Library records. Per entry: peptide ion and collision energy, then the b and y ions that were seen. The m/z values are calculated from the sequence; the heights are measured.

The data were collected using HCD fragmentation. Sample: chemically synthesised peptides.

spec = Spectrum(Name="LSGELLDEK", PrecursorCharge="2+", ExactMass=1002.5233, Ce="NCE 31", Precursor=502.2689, mz_array=np.array([147.113,201.123,258.145,276.155,387.187,391.182,445.727,500.271,504.266,617.350,746.393,803.415,890.447]), intensity_array=np.array([20,46,15,20,13,20,4,7,19,25,7,83,100]), ion=["y1","b2","b3","y2","b4","y3","y8++","b5","y4","y5","y6","y7","y8"])

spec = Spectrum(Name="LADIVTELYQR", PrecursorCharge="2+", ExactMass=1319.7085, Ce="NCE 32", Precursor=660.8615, mz_array=np.array([175.119,185.128,300.155,303.178,405.211,413.239,454.745,466.241,512.308,579.325,613.356,708.367,742.398,809.415,855.482,908.484,1021.568,1136.595,1207.632]), intensity_array=np.array([10,22,100,6,1,13,1,15,3,20,1,21,1,100,1,82,16,32,9]), ion=["y1","b2","b3","y2","y6++","b4","y7++","y3","b5","y4","b6","y5","b7","y6","b8","y7","y8","y9","y10"])

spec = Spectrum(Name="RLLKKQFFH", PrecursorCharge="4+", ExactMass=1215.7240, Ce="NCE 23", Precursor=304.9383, mz_array=np.array([156.077,225.610,256.513,270.192,303.145,320.237,353.687,383.277,417.735,450.214,474.277,511.371,706.367]), intensity_array=np.array([45,7,4,100,24,10,14,14,48,17,11,6,14]), ion=["y1","y3++","b6+++","b2","y2","b5++","y5++","b3","y6++","y3","y7++","b4","y5"])

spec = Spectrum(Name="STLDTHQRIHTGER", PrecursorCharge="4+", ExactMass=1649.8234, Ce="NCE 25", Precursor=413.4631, mz_array=np.array([175.119,189.087,231.619,300.148,302.171,304.162,332.849,351.521,356.690,361.183,378.536,397.207,412.218,417.198,434.741,450.560,462.231,470.236,488.255,498.770,521.938,526.778,567.300,599.290,617.824,645.831,675.337,712.374,731.879]), intensity_array=np.array([2,9,1,1,1,1,1,1,1,2,5,1,24,1,2,28,4,1,100,10,22,1,6,1,7,1,13,1,1]), ion=["y1","b2","y4++","y5++","b3","y2","y8+++","b9+++","y6++","y3","y9+++","b10+++","y10+++","b4","y7++","y11+++","y4","b8++","y12+++","y8++","y13+++","b9++","y9++","y5","y10++","b11++","y11++","y6","y12++"])

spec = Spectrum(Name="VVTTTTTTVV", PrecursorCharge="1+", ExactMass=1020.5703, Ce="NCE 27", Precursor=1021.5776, mz_array=np.array([199.144,300.192,401.239,502.287,520.298,603.335,704.383,722.393,805.430,823.441,904.499]), intensity_array=np.array([14,22,34,87,17,100,47,13,73,25,49]), ion=["b2","b3","b4","b5","y5","b6","b7","y7","b8","y8","b9"])